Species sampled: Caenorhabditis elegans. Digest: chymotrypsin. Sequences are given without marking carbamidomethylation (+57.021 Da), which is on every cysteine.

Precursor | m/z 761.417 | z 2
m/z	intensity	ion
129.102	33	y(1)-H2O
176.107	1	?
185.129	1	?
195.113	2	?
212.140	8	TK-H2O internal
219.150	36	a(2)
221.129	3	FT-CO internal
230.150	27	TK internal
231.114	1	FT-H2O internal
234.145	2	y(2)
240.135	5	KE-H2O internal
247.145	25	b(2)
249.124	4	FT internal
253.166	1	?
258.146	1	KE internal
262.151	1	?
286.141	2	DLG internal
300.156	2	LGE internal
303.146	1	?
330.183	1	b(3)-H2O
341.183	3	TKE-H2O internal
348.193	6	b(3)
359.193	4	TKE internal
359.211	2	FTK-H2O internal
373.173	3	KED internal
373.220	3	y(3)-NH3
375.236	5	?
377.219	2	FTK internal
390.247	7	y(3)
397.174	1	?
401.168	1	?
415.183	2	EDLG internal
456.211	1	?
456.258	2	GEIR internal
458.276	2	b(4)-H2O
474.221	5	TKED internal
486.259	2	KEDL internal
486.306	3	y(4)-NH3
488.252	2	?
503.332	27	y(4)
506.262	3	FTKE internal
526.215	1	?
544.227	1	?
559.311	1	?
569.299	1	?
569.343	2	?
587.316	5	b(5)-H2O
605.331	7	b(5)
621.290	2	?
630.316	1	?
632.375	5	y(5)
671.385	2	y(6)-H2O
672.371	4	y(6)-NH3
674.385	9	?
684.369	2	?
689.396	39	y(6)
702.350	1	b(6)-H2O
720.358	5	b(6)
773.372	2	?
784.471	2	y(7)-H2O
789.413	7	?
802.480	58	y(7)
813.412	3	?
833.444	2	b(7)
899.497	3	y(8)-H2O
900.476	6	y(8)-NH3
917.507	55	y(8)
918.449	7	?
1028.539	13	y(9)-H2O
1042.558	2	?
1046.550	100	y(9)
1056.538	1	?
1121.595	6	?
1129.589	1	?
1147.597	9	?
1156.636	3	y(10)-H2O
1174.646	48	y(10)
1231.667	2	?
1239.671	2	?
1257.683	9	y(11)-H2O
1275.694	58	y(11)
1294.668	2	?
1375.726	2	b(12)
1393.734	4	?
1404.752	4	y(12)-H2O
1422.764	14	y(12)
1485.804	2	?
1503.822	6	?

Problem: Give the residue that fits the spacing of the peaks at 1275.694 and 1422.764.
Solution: The gap is 147.070, which matches phenylalanine (F), residue mass 147.068.

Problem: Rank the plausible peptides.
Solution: VFTKEDLGEIRSK (prob. 99%)

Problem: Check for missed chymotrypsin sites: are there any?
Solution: 2 missed: after F2 and L7.

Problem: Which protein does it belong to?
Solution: Large ribosomal subunit protein uL10 (rplp-0, Q93572), residues 89 to 101.